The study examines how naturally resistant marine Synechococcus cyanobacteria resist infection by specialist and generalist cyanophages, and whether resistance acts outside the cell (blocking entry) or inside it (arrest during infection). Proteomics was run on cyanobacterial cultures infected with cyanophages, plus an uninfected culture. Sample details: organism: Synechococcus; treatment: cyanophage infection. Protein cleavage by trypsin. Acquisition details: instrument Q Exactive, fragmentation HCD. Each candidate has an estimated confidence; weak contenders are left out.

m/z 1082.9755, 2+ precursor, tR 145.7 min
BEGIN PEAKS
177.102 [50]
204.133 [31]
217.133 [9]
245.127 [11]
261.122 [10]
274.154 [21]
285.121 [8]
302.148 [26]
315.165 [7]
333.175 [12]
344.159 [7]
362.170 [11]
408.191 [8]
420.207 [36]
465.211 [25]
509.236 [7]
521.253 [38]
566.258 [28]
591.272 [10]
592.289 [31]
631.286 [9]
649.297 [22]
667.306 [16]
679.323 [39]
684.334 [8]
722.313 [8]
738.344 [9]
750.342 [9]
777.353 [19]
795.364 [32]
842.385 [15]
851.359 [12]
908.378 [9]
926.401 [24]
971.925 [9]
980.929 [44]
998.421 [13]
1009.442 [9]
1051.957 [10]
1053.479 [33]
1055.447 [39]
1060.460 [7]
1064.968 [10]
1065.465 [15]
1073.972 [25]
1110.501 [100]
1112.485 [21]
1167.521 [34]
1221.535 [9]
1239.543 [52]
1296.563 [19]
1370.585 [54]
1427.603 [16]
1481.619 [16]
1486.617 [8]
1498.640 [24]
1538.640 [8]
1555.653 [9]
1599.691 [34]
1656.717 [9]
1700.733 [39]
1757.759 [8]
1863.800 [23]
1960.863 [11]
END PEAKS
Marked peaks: 204.13 -> y2; 333.18 -> y3; 420.21 -> y4; 521.25 -> y5; 592.29 -> y6; 679.32 -> y7; 842.39 -> y8; 1053.48 -> y10; 1110.50 -> y11; 1239.54 -> y12; 1370.59 -> y13; 1498.64 -> y14; 1599.69 -> y15; 1700.73 -> y16; 1863.80 -> y17; 1960.86 -> y18; 980.93 -> y18^2; 302.15 -> b2; 465.21 -> b3; 566.26 -> b4; 667.31 -> b5; 795.36 -> b6; 926.40 -> b7; 1055.45 -> b8; 1486.62 -> b12; 315.17 -> y3-H2O; 1221.54 -> y12-H2O; 1481.62 -> y14-NH3; 971.93 -> y18-H2O^2; 649.30 -> b5-H2O; 777.35 -> b6-H2O; 1555.65 -> b13-H2O; 177.10 -> a1; 274.15 -> a2; 1073.97 -> parent-H2O^2; 261.12 -> PY internal; 344.16 -> PYT-H2O internal; 362.17 -> PYT internal; 591.27 -> PYTTQ internal; 722.31 -> PYTTQM internal
What it could be: {"[Carbamidomethyl]-FPYTTQMEGPNYSATSEGK": "70%", "something else": "30%"}
Measured neutral mass: 2163.936 Da